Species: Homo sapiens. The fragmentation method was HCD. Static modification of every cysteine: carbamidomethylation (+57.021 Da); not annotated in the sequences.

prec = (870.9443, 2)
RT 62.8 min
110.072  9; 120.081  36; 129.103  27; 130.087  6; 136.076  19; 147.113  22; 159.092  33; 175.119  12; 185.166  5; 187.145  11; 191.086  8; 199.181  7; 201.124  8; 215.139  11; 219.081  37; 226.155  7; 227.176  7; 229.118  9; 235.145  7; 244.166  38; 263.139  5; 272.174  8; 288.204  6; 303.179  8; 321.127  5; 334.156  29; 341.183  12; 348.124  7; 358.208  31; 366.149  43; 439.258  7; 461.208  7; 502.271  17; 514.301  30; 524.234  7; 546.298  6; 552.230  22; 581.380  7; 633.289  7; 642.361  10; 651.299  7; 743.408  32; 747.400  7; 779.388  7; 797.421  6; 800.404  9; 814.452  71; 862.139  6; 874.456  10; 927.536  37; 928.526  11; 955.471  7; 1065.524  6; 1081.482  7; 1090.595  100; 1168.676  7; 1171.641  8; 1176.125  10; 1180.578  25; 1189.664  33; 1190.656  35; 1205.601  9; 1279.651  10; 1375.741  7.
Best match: SMFWVYLATQGVNPK
P(correct): 0.99
Modifications: none
Calculated monoisotopic mass: 1739.8705 Da
Matched intensity: 70%
Bond coverage: 12 of 14
Protein: Nuclear nucleic acid-binding protein C1D (C1D, Q13901)
Organism: Homo sapiens
Neutral mass: 1739.874 Da
Order not shown by the fragments: S1-M2, G11-V12
Peaks accounted for: F immonium = 120.081 | y1-H2O = 129.103 | y1-NH3 = 130.087 | Y immonium = 136.076 | y1 = 147.113 | W immonium = 159.092 | a2 = 191.086 | b2 = 219.081 | y2-H2O = 226.155 | int VY-CO = 235.145 | y2 = 244.166 | int VY = 263.139 | int FW = 334.156 | y3-NH3 = 341.183 | y3 = 358.208 | b3 = 366.149 | y5 = 514.301 | a4 = 524.234 | b4 = 552.230 | b5-H2O = 633.289 | y6 = 642.361 | b5 = 651.299 | y7 = 743.408 | y8-NH3 = 797.421 | y8 = 814.452 | y9 = 927.536 | y10 = 1090.595 | y11-H2O = 1171.641 | y11 = 1189.664 | y12 = 1375.741